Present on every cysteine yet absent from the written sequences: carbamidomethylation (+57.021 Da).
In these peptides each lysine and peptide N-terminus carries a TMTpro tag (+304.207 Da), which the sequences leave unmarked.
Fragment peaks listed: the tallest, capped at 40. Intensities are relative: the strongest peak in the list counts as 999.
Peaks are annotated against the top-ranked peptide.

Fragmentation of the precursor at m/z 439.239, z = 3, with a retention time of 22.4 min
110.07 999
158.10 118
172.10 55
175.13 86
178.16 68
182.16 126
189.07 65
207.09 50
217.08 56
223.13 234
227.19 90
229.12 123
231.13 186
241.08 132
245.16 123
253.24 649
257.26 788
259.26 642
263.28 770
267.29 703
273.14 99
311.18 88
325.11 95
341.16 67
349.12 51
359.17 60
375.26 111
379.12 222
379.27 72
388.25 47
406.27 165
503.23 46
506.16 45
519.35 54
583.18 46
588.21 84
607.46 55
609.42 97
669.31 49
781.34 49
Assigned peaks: 669.31 is y5, 406.27 is b1, 519.35 is b2, 110.07 is immonium H
Best match: TLQENNHR (prob. 0.90)
Mods: only the fixed ones
Elemental formula: C48[13C]7H91N17[15N]2O18
Matched intensity: 17%
Cleavages seen: 3 of 7
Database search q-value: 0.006
Neutral mass: 1314.695 Da
Stretches of unproven order: E4-R8

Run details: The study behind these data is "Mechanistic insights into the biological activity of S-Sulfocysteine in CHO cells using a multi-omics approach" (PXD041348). Source organism: Cricetulus griseus. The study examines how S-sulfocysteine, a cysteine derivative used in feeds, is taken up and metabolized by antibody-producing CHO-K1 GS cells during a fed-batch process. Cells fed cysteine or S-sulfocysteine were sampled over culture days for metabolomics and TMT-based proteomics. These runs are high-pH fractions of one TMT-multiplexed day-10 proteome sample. The sample: run type: fraction series; strain: CHO-K1 GS; material: cells; extract: tryptic peptides, high pH reversed-phase fraction; fraction: fraction 2. The proteins were cleaved with trypsin. The spectra were recorded on timsTOF Pro.